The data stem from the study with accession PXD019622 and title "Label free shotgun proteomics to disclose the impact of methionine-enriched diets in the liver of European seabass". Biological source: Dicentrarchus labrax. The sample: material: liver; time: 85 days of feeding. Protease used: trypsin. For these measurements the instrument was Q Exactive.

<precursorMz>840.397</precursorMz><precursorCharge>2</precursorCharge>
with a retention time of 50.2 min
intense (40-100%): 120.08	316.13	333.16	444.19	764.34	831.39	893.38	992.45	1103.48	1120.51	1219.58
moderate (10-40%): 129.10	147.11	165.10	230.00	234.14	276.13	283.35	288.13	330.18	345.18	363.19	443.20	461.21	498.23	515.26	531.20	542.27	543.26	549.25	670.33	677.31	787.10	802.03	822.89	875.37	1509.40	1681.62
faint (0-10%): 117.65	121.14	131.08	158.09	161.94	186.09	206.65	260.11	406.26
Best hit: QGFQVQVESGAGEESK
Match probability: 99%
Mods: none
Theoretical neutral mass: 1678.7798 Da
Explained intensity: 83%
Bonds covered: 12 of 15
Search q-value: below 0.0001
Measured neutral mass: 1678.779 Da
Stretches of unproven order: Q1-G2, G10-A11, G12-E13
Ions assigned: 120.08 Imm-F, 129.10 y1-H2O, 147.11 y1, 158.09 a2, 186.09 b2, 234.14 y2, 276.13 int. FQ, 316.13 b3-NH3, 333.16 b3, 345.18 y3-H2O, 363.19 y3, 443.20 b4-H2O, 444.19 b4-NH3, 461.21 b4, 542.27 b5-H2O, 543.26 b5-NH3, 549.25 y5, 670.33 b6-H2O, 677.31 y7, 764.34 y8, 831.39 precursor-H2O²⁺, 875.37 y9-H2O, 893.38 y9, 992.45 y10, 1103.48 y11-NH3, 1120.51 y11, 1219.58 y12